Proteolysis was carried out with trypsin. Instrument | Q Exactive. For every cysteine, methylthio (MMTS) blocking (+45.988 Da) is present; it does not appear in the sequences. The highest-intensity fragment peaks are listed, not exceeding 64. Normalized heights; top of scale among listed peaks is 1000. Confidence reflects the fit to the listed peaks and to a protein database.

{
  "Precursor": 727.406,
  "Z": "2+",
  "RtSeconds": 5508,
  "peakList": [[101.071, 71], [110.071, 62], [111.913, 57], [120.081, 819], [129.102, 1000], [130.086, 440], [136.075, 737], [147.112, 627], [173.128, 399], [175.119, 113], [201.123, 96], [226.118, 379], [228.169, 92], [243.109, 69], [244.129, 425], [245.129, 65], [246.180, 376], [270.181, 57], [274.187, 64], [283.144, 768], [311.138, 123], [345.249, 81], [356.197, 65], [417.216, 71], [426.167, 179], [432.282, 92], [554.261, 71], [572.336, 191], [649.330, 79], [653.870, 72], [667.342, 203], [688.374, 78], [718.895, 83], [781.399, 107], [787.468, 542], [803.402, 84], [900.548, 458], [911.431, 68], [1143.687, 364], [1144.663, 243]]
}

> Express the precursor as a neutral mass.
Neutral mass: 1452.797 Da; formula: (m/z − 1.00728) × 2.

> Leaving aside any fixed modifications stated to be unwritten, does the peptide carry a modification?
Negative.

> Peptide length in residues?
Number of residues: 12.

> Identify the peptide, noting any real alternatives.
#1 FYDKINQLSVVK, confident, 99%

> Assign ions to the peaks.
101.071: Q immonium, 120.081: F immonium, 129.102: y1-H2O, 130.086: y1-NH3, 136.075: Y immonium, 147.112: y1, 173.128: int(LS-CO), 201.123: int(LS), 228.169: y2-H2O, 243.109: int(NQ), 244.129: int(DK), 246.180: y2, 283.144: a2, 311.138: b2, 345.249: y3, 426.167: b3, 432.282: y4, 554.261: b4, 572.336: y10++, 649.330: b5-H2O, 653.870: y11++, 667.342: b5, 718.895: parent-NH3++, 787.468: y7, 900.548: y8

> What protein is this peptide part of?
26S proteasome regulatory subunit RPN9 (RPN9, Q04062), residues 69 to 80.